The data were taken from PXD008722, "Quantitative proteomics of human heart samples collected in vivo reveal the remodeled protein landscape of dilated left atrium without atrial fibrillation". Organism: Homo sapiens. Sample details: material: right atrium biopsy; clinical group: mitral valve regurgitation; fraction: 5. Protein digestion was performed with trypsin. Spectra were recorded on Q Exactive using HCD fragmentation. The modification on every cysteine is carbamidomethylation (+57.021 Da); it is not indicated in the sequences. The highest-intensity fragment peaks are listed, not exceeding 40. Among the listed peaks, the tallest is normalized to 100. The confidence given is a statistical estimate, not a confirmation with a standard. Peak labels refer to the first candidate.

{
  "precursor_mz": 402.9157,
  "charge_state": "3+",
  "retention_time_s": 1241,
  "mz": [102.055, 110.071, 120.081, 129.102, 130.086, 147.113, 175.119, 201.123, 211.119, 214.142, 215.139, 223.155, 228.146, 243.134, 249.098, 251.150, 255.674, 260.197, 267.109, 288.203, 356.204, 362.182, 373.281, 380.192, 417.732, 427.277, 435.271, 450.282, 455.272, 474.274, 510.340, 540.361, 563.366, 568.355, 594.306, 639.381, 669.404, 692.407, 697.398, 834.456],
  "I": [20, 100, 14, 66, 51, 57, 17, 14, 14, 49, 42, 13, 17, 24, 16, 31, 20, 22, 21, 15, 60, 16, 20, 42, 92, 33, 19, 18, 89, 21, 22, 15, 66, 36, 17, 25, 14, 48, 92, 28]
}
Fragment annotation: {"102.06": "imm. E", "110.07": "imm. H", "129.10": "y1-H2O", "130.09": "y1-NH3", "147.11": "y1", "211.12": "b2-NH3", "215.14": "internal LE-CO", "223.16": "internal HL-CO", "228.15": "b2", "243.13": "internal LE", "249.10": "internal EH-H2O", "251.15": "internal HL", "255.67": "y4^2+", "260.20": "y2", "267.11": "internal EH", "356.20": "b3", "362.18": "internal LEH-H2O", "373.28": "y3", "380.19": "internal LEH", "417.73": "b7^2+", "427.28": "a4", "455.27": "b4", "474.27": "b8^2+", "510.34": "y4", "540.36": "a5", "568.36": "b5", "639.38": "y5", "669.40": "a6", "697.40": "b6", "834.46": "b7"}
Candidates, best first:
1. ARQVLEHLLK: 99%
PTMs: none; Chemical formula: C54H95N17O14; Monoisotopic mass: 1205.7244 Da; Precursor error: +0.7 ppm; Matched intensity: 80%; Cleavages seen: 8 of 9; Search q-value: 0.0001; Source protein: Vacuolar-sorting protein SNF8 (SNF8, Q96H20); Position in protein: 209-218; Observed mass: 1205.725 Da; Residues the ladder does not order: A1-R2